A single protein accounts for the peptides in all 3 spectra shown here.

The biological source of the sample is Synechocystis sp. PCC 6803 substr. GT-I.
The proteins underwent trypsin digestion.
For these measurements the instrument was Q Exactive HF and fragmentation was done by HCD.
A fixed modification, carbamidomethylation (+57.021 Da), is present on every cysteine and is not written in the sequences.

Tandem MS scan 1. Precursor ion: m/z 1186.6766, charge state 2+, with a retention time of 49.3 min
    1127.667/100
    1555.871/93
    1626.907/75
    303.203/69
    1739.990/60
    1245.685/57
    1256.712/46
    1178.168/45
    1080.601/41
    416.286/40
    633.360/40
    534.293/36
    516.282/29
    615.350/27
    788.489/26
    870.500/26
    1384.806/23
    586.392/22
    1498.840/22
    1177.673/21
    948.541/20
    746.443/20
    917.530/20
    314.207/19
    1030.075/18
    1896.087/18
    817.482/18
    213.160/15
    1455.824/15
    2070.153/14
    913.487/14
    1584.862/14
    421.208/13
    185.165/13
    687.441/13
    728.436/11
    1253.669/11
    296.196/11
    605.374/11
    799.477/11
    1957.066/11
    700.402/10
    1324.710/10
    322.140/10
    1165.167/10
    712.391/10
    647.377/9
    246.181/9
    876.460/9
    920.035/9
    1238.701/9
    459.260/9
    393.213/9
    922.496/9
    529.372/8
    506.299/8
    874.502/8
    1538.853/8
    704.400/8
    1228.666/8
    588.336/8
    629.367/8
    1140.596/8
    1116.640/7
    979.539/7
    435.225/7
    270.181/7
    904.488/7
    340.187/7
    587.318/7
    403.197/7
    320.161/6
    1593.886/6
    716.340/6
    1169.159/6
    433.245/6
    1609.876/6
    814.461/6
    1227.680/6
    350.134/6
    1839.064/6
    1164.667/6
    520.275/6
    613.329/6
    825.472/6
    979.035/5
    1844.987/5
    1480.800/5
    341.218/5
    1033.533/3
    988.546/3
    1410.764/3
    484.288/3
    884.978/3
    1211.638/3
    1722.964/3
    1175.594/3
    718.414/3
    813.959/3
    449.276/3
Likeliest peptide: LVTYGVLAGNKEPIETTGLIGVK (99%)
Fragment matches:
* 246.181 = y2+
* 303.203 = y3+
* 416.286 = y4+
* 529.372 = y5+
* 586.392 = y6+
* 687.441 = y7+
* 788.489 = y8+
* 917.530 = y9+
* 1127.667 = y11+
* 1256.712 = y12+
* 1384.806 = y13+
* 1498.840 = y14+
* 1555.871 = y15+
* 1626.907 = y16+
* 813.959 = y16++
* 1739.990 = y17+
* 870.500 = y17++
* 1839.064 = y18+
* 920.035 = y18++
* 1896.087 = y19+
* 948.541 = y19++
* 1030.075 = y20++
* 1080.601 = y21++
* 213.160 = b2+
* 314.207 = b3+
* 534.293 = b5+
* 633.360 = b6+
* 746.443 = b7+
* 817.482 = b8+
* 874.502 = b9+
* 988.546 = b10+
* 1116.640 = b11+
* 1245.685 = b12+
* 1455.824 = b14+
* 1584.862 = b15+
* 922.496 = b18++
* 1957.066 = b19+
* 979.035 = b19++
* 2070.153 = b20+
* 1238.701 = y12-H2O+
* 1538.853 = y15-NH3+
* 1609.876 = y16-NH3+
* 1722.964 = y17-NH3+
* 296.196 = b3-H2O+
* 459.260 = b4-H2O+
* 516.282 = b5-H2O+
* 615.350 = b6-H2O+
* 728.436 = b7-H2O+
* 799.477 = b8-H2O+
* 1227.680 = b12-H2O+
* 1228.666 = b12-NH3+
* 884.978 = b17-H2O++
* 913.487 = b18-H2O++
* 185.165 = a2+
* 506.299 = a5+
* 1177.673 = precursor-H2O++
* 1178.168 = precursor-NH3++
* 270.181 = GVL internal
* 320.161 = YGV internal
* 322.140 = TYG internal
* 340.187 = EPI internal
* 341.218 = GVLA internal
* 421.208 = VTYG internal
* 433.245 = YGVL internal
* 979.539 = b19++ isotope

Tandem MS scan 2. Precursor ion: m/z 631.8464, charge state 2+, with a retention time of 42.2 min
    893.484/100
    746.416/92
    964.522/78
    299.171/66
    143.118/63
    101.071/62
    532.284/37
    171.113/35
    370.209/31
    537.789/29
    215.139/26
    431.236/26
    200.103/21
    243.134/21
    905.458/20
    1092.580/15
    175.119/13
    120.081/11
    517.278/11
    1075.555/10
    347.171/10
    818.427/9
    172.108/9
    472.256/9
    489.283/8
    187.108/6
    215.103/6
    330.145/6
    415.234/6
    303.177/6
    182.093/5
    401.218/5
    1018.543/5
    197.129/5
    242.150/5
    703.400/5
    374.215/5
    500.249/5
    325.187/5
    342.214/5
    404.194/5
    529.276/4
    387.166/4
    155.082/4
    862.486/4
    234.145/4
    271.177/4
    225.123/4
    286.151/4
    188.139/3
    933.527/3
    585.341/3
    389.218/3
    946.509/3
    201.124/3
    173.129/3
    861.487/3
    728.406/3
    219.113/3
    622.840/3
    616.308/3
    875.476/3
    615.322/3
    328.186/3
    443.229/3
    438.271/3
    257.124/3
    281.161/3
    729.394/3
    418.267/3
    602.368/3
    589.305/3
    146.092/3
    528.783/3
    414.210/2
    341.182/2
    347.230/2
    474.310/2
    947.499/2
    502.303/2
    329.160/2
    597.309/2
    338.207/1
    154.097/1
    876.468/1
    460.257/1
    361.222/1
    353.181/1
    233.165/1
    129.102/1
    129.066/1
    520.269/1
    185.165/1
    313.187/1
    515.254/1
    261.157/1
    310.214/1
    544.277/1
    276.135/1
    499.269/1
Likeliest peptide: GIQAFLTTGAQR (99%)
Fragment matches:
* 175.119 = y1+
* 303.177 = y2+
* 374.215 = y3+
* 431.236 = y4+
* 532.284 = y5+
* 746.416 = y7+
* 893.484 = y8+
* 964.522 = y9+
* 1092.580 = y10+
* 171.113 = b2+
* 299.171 = b3+
* 370.209 = b4+
* 517.278 = b5+
* 286.151 = y2-NH3+
* 414.210 = y4-NH3+
* 515.254 = y5-NH3+
* 615.322 = y6-H2O+
* 616.308 = y6-NH3+
* 728.406 = y7-H2O+
* 729.394 = y7-NH3+
* 875.476 = y8-H2O+
* 946.509 = y9-H2O+
* 947.499 = y9-NH3+
* 1075.555 = y10-NH3+
* 537.789 = y10-H2O++
* 281.161 = b3-H2O+
* 353.181 = b4-NH3+
* 499.269 = b5-H2O+
* 500.249 = b5-NH3+
* 143.118 = a2+
* 271.177 = a3+
* 342.214 = a4+
* 489.283 = a5+
* 622.840 = precursor-H2O++
* 129.066 = GA internal
* 172.108 = QA-CO internal
* 197.129 = LT-H2O internal
* 200.103 = QA internal
* 215.139 = LT internal
* 219.113 = AF internal
* 242.150 = IQ internal
* 257.124 = GAQ internal
* 313.187 = IQA internal
* 347.171 = QAF internal
* 460.257 = IQAF internal
* 101.071 = immonium Q
* 120.081 = immonium F

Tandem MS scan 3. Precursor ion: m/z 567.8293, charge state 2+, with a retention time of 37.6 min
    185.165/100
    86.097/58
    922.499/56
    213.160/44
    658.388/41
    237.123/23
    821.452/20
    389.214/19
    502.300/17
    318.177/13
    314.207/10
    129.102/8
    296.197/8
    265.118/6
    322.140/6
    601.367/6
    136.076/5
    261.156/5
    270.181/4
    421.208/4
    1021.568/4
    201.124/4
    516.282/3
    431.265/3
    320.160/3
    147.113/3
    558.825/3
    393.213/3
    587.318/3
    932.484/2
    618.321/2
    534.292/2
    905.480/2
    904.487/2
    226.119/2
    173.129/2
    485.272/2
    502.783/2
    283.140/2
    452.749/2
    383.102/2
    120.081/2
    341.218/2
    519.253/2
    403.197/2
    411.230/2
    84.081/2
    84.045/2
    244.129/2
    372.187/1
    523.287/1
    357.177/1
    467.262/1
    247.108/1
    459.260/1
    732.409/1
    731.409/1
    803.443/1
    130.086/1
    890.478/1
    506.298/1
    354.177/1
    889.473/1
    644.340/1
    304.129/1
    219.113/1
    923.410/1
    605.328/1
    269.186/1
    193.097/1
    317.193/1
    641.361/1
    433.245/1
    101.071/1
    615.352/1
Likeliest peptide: LVTYGVLAGNK (99%)
Fragment matches:
* 147.113 = y1+
* 261.156 = y2+
* 318.177 = y3+
* 389.214 = y4+
* 502.300 = y5+
* 601.367 = y6+
* 658.388 = y7+
* 821.452 = y8+
* 411.230 = y8++
* 922.499 = y9+
* 1021.568 = y10+
* 213.160 = b2+
* 314.207 = b3+
* 534.292 = b5+
* 129.102 = y1-H2O+
* 130.086 = y1-NH3+
* 244.129 = y2-NH3+
* 372.187 = y4-NH3+
* 485.272 = y5-NH3+
* 641.361 = y7-NH3+
* 904.487 = y9-H2O+
* 905.480 = y9-NH3+
* 452.749 = y9-H2O++
* 296.197 = b3-H2O+
* 459.260 = b4-H2O+
* 516.282 = b5-H2O+
* 615.352 = b6-H2O+
* 185.165 = a2+
* 506.298 = a5+
* 558.825 = precursor-H2O++
* 173.129 = VT-CO internal
* 201.124 = VT internal
* 237.123 = TY-CO internal
* 247.108 = TY-H2O internal
* 265.118 = TY internal
* 270.181 = GVL internal
* 304.129 = TYG-H2O internal
* 320.160 = YGV internal
* 322.140 = TYG internal
* 341.218 = GVLA internal
* 421.208 = VTYG internal
* 433.245 = YGVL internal
* 84.081 = immonium K-NH3
* 86.097 = immonium L/I
* 136.076 = immonium Y

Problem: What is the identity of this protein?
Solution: Allophycocyanin subunit alpha-B (apcD, P72870).

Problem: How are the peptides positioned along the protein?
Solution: GIQAFLTTGAQR (25-36), LVTYGVLAGNK (91-101), LVTYGVLAGNKEPIETTGLIGVK (91-113).

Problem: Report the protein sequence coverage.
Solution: Covered: 35 of 161 residues = 22%.